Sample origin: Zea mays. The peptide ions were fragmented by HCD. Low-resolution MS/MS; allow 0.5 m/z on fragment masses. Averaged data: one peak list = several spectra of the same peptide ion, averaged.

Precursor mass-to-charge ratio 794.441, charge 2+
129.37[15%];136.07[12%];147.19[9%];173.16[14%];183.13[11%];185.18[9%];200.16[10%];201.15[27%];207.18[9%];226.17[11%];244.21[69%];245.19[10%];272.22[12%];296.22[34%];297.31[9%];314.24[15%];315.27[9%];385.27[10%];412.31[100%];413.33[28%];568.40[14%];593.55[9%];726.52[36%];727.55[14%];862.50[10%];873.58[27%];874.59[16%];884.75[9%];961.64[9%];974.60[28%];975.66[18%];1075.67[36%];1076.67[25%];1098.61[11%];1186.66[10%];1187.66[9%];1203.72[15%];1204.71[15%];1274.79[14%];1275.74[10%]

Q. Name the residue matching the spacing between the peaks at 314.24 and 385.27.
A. Between the peaks lies a gap of 71.03, matching alanine (A), for which the residue mass is 71.04.

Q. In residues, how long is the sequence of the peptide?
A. 16 residues long.

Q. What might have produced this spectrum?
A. ISLAQTTFGTGVPAPK (99%)

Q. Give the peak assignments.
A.
147.19  y1
173.16  a2
183.13  b2-H2O
201.15  b2
226.17  y2-H2O
244.21  y2
296.22  b3-H2O
314.24  b3
315.27  y3
385.27  b4
412.31  y4
413.33  y4 isotope
568.40  y6
593.55  y12-H2O 2+
726.52  y8
727.55  y8 isotope
862.50  b8
873.58  y9
874.59  y9 isotope
974.60  y10
975.66  y10 isotope
1075.67  y11
1076.67  y11 isotope
1186.66  y12-NH3
1187.66  y12-NH3 isotope
1203.72  y12
1274.79  y13
1275.74  y13 isotope

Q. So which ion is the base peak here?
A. Ion: y4. m/z: 412.31. Corresponds to the last 4 residues (PAPK), charge 1+.

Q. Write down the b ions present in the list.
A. b2, b3, b4 and b8.

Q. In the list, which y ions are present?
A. y1, y2, y3, y4, y6, y8, y9, y10, y11, y12 and y13.

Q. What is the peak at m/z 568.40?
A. Identity of m/z 568.40: y6 - the last 6 residues (GVPAPK), charge 1+.